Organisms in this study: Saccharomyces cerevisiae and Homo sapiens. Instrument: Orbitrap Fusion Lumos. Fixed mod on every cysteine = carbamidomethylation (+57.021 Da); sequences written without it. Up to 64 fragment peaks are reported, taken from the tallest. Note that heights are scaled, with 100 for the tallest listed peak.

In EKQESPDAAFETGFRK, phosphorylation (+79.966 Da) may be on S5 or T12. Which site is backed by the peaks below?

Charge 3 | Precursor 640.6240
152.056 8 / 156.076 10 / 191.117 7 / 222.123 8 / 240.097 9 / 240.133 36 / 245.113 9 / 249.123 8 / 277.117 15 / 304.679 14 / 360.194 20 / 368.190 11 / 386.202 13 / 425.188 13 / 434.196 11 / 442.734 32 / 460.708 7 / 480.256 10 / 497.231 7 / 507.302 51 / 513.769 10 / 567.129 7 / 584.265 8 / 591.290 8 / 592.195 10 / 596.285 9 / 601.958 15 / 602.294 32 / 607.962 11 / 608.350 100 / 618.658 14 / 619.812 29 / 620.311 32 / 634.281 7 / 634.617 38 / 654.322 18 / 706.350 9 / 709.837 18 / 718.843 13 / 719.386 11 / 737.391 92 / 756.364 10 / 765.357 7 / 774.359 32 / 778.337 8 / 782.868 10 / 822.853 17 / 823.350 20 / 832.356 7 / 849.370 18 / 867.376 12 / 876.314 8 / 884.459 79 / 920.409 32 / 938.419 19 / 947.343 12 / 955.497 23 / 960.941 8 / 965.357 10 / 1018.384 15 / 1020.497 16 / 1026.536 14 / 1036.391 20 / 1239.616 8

Putting the modification on S5 matches y5 at 608.350, y6 at 737.391 and y7 at 884.459; putting it on T12 does not. The site is S5: EKQES[Phospho]PDAAFETGFRK.

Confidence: 99%
Fragment annotation:
608.350,y5
737.391,y6
884.459,y7
507.302,y4
634.617,precursor-H2O^3+
240.133,b2-H2O
620.311,y11^2+ iso1
442.734,y7^2+
619.812,y11^2+
955.497,y8
360.194,y6-H2O^2+
1036.391,b9
823.350,y14-NH3^2+
938.419,b9-H3PO4
654.322,y12-H3PO4^2+
822.853,y14-H2O^2+
277.117,internal FE
1018.384,b9-H2O
304.679,y5^2+
1026.536,y9
718.843,y13-H3PO4^2+
386.202,b3
947.343,b8-H2O
867.376,b8-H3PO4
607.962,precursor-H3PO4^3+
434.196,b8-H3PO4^2+
719.386,y6-H2O
368.190,b3-H2O
782.868,y14-H3PO4^2+
513.769,y9^2+
965.357,b8
876.314,b7-H2O
249.123,b4-H2O^2+
584.265,b5-H3PO4
497.231,b4-H2O